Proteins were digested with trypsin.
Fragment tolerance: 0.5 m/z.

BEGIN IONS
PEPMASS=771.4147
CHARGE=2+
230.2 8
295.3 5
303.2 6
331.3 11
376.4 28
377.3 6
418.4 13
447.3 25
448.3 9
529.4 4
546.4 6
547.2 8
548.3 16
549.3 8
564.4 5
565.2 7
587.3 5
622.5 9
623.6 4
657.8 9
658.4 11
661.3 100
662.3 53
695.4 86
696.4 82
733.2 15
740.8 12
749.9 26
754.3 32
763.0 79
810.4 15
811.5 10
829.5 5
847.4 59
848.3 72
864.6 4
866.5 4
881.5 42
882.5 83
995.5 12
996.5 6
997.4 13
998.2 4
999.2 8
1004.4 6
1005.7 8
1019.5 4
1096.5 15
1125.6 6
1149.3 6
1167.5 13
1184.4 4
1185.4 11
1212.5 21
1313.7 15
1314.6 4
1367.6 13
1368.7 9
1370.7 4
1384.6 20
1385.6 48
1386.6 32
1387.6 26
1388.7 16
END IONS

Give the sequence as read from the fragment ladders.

Precursor record: m/z 771.4147 | charge 2+ | neutral mass 1540.815 Da.

With water plus a proton (19.018) as the starting point, the y ladder from the C-terminus reads:
y1 376.4: +357.4 = K(+229.16)
y2 447.3: +70.9 = A
y3 548.3: +101.0 = T
y4 695.4: +147.1 = F
y5 810.4: +115.0 = D
y6 881.5: +71.1 = A
Remaining mass between the last y ion and MH+: 660.3 = an open gap

b ions in order from the N-terminus, measured from a proton (1.007):
b1 331.3: +330.3 = T with the terminal +229.16
b3 546.4: +215.1 = a mass that would fit N + T, or Q + S
b4 661.3: +114.9 = D
b? 847.4: +186.1 = a mass that would fit W, or A + D, or E + G, or S + V

Result: [+229.1629]-T<215.1>DADFTAK[+229.1629], incomplete where a mass is shown.

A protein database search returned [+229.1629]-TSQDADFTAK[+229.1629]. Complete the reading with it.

215.1 = SQ (calculated 215.091)
The peptide's calculated mass is 1540.814 Da.

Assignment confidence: 0.99
Peak annotations: 661.3 -> b4, 695.4 -> y4, 847.4 -> b6, 662.3 -> b4 iso1, 881.5 -> y6, 376.4 -> y1, 447.3 -> y2, 548.3 -> y3, 810.4 -> y5, 331.3 -> b1, 811.5 -> y5 iso1, 448.3 -> y2 iso1, 303.2 -> a1, 546.4 -> b3, 377.3 -> y1 iso1, 529.4 -> b3-NH3